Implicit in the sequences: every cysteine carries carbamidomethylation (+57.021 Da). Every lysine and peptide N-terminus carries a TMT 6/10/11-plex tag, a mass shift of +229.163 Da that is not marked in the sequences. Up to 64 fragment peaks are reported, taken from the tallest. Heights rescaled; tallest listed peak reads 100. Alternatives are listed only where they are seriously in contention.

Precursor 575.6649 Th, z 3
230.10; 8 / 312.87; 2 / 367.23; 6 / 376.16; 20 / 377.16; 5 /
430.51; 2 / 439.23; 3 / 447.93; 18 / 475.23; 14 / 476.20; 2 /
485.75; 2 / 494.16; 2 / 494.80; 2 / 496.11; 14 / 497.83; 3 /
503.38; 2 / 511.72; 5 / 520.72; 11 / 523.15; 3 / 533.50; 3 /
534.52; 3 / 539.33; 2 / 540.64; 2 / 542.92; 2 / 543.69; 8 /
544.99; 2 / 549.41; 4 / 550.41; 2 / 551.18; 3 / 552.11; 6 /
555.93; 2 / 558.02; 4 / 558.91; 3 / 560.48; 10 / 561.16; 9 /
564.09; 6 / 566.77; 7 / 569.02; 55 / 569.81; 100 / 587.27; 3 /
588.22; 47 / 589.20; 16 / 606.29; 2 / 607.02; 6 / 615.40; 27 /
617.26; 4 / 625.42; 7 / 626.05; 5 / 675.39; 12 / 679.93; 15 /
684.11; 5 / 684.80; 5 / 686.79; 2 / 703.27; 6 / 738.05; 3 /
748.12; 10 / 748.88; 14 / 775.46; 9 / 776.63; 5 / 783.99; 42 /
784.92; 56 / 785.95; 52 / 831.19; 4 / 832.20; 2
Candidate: HEQNRQDLVK, 99%
Modified residues: only the fixed ones
Theoretical neutral mass: 1723.9735 Da
Share of listed intensity explained: 35%
From protein: Armadillo repeat-containing protein 6 (Armc6, Q8BNU0)
Location: 184-193
Marked peaks: 367.23 is b1 | 376.16 is y1 | 377.16 is y1 isotope | 475.23 is y2 | 476.20 is y2 isotope | 496.11 is b2 | 511.72 is b6 2+ | 551.18 is y7 2+ | 569.02 is b7 2+ | 588.22 is y3 | 589.20 is y3 isotope | 615.40 is y8 2+ | 675.39 is b9 2+ | 679.93 is y9 2+ | 703.27 is y4

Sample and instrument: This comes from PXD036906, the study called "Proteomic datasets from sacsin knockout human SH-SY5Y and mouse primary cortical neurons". The analysed material came from Mus musculus. The digesting enzyme was trypsin. The fragments were produced by CID. Fragment masses are of low resolution, good to about 0.5 m/z.